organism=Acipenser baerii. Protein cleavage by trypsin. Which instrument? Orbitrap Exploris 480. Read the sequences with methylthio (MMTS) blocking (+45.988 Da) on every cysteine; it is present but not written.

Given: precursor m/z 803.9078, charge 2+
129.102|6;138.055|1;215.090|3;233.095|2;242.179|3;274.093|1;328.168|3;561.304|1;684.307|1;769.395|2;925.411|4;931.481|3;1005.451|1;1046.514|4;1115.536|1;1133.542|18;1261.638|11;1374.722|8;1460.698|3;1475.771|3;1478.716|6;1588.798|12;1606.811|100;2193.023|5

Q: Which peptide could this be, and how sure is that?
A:
#1 MTLKSDEEEQLRK [almost certain]

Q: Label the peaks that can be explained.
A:
931.481	y7
1046.514	y8
1133.542	y9
1261.638	y10
1374.722	y11
1475.771	y12
233.095	b2
561.304	b5
1460.698	b12
129.102	y1-H2O
1115.536	y9-H2O
328.168	b3-H2O
1606.811	prec

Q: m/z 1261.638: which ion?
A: m/z 1261.638: y10, the last 10 residues (KSDEEEQLRK), charge 1+.